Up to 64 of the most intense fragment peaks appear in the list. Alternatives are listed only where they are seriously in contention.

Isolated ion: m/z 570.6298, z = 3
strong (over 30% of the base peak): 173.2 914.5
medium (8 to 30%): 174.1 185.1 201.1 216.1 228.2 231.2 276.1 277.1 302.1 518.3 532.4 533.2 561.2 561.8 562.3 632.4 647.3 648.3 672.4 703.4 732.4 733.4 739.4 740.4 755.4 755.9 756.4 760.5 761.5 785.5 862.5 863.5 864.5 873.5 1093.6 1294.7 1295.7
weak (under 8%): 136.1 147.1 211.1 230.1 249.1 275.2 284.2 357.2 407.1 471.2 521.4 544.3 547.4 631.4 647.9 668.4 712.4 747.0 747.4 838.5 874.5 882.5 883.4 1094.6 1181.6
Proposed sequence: SISQNSGYIIENEKK
Confidence: confident
Other candidates: none in contention
Modifications: none | Bond coverage: 9 of 14 | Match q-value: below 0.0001 | Precursor neutral mass: 1708.868 Da | Residues the ladder does not order: S1-I2, S3-Q4, N5-S6, G7-Y8, N12-E13
Assigned peaks: 136.1 = immonium Y, 147.1 = y1, 173.2 = a2, 201.1 = b2, 275.2 = y2, 518.3 = y4, 532.4 = b10++, 547.4 = y9++, 647.3 = y5, 647.9 = y11++, 755.4 = y13++, 760.5 = y6, 761.5 = y6 iso1, 873.5 = y7, 874.5 = y7 iso1, 1093.6 = y9, 1094.6 = y9 iso1, 1294.7 = y11, 1295.7 = y11 iso1

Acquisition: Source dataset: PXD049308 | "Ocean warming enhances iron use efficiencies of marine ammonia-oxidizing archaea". This one is from Nitrosopumilus maritimus SCM1. Sample details: strain: SCM1; material: whole cells; medium: trace metal clean medium with 1 mM ammonia. Proteins were proteolysed with trypsin. Source instrument: Orbitrap Fusion. Fragment m/z values are accurate only to about 0.5.